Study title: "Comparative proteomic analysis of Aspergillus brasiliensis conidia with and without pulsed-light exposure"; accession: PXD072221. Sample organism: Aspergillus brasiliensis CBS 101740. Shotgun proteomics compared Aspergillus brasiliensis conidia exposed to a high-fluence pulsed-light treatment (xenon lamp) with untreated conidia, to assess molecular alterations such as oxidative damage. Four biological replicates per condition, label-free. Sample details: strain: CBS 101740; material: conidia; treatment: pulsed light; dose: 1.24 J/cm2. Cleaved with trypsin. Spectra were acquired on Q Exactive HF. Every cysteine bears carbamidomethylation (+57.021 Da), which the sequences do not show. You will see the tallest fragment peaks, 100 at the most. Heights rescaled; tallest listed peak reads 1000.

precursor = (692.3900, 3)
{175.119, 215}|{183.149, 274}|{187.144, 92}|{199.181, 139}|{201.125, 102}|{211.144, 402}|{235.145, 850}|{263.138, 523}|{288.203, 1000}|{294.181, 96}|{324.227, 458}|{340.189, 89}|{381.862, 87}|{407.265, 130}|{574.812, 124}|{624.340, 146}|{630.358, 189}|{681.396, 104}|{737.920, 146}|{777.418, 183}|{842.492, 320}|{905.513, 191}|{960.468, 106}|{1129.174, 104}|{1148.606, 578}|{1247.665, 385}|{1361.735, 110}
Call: VYEPLLIVGADKFAGVDIR, 99%
Elemental formula: C97H155N23O27; Theoretical neutral mass: 2074.1463 Da; Error: +0.9 ppm; Explained intensity: 82%; Protein match: 40S ribosomal protein S16 (ASPBRDRAFT_144840, A0A1L9UX61); Protein positions: 48-66; Neutral mass: 2074.148 Da
Annotated peaks:
175.119: y1
288.203: y2
630.358: y6
777.418: y7
905.513: y8
1148.606: y11
574.812: y11 2+
1247.665: y12
624.340: y12 2+
842.492: y16 2+
263.138: b2
235.145: a2
183.149: internal PL-CO
211.144: internal PL
324.227: internal PLL